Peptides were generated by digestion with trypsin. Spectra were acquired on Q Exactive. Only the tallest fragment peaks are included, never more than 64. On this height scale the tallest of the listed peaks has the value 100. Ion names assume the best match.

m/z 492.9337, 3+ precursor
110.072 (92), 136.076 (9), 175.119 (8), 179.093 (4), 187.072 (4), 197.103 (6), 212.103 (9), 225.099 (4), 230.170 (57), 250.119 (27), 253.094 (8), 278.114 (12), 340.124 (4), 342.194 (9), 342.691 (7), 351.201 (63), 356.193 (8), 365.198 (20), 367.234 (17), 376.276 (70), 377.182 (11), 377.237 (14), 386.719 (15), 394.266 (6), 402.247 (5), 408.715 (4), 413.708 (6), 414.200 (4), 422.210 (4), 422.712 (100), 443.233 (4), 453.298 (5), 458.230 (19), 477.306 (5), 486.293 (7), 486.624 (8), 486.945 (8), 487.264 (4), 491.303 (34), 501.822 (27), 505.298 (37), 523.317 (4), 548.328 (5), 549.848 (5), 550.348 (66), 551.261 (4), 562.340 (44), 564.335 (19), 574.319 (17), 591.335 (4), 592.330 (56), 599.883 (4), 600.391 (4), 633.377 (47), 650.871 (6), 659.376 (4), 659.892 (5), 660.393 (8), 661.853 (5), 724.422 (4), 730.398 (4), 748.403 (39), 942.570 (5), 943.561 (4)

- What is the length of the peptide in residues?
  It has 9 residues.

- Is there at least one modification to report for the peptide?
  Yes, it carries a TMT 6/10/11-plex tag on the N-terminus and a TMT 6/10/11-plex tag on K9.

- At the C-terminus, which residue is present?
  Lysine, i.e. K.

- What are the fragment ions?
  m/z 376.276: y1
m/z 491.303: y2
m/z 562.340: y3
m/z 633.377: y4
m/z 748.403: y5
m/z 443.233: y6^2
m/z 377.237: b1
m/z 505.298: b2
m/z 592.330: b3
m/z 365.198: b4^2
m/z 422.712: b5^2
m/z 458.230: b6^2
m/z 551.261: b8^2
m/z 730.398: y5-H2O
m/z 574.319: b3-H2O
m/z 356.193: b4-H2O^2
m/z 413.708: b5-H2O^2
m/z 414.200: b5-NH3^2
m/z 477.306: a2
m/z 564.335: a3
m/z 187.072: int. DA
m/z 197.103: int. SH-CO
m/z 225.099: int. SH
m/z 253.094: int. HD
m/z 340.124: int. SHD
m/z 110.072: imm(H)
m/z 230.170: whole tag

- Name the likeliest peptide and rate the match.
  {"[TMT6plex]-FQSHDAADK[TMT6plex]": "secure, 99%"}